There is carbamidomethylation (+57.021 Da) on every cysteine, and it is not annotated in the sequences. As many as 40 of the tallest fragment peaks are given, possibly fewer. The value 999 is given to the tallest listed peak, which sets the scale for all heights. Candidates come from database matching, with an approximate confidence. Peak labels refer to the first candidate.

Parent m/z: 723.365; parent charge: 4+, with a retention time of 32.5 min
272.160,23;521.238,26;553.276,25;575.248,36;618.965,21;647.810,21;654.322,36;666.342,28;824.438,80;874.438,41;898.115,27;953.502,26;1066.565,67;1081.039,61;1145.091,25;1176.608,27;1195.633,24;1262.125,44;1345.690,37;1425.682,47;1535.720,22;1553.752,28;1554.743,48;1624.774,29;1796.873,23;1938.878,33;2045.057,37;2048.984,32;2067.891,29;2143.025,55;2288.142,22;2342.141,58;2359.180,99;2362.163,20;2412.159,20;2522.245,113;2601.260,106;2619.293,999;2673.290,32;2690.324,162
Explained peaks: b3 272.160, y4 553.276, int(PYAQD) 575.248, y5 654.322, y11(2+) 666.342, y7 824.438, y9 1066.565, y10-H2O 1176.608, y17 2045.057, y19 2288.142, y20-NH3 2342.141, y20 2359.180, y21 2522.245, y22-H2O 2601.260, y22 2619.293, y23-NH3 2673.290, y23 2690.324
ID: SLAPYAQDTQEKLNHQLEGLTFQMK, fairly high
Modifications: none
Elemental formula: C127H200N34O41S
Organism: Homo sapiens
Measured neutral mass: 2889.431 Da
Order taken from the database: S1-L2, Q7-D8, T9-N14, H15-Q16, L17-E18, G19-L20, F22-K25

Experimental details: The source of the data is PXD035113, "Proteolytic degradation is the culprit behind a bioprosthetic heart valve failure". The sample was prepared from Homo sapiens. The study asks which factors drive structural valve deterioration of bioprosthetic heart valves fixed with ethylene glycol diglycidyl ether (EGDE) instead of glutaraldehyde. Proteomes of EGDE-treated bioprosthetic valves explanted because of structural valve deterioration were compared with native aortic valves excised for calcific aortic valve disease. Proteolytic enzyme: trypsin. Instrument = maXis.